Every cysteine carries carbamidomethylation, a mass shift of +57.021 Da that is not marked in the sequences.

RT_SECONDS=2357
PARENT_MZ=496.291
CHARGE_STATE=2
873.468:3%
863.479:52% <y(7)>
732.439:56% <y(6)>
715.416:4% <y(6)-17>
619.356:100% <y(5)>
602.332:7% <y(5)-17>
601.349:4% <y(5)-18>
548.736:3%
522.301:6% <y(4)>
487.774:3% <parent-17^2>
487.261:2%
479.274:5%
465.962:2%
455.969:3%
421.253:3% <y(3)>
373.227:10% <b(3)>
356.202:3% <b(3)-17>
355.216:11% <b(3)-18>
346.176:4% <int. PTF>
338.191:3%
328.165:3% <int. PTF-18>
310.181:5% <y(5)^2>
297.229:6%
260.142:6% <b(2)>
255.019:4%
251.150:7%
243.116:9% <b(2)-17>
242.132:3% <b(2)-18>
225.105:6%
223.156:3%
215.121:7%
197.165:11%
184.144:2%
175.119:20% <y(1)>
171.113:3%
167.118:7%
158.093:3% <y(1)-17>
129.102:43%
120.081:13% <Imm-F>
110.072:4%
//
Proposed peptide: KMLPTFVR (confidence 0.99)
Modifications: none | Formula: C46H78N12O10S | Calculated monoisotopic mass: 990.5685 Da | Backbone bonds with an ion: 6 of 7

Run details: Origin (species): Homo sapiens. Fragmentation technique: HCD.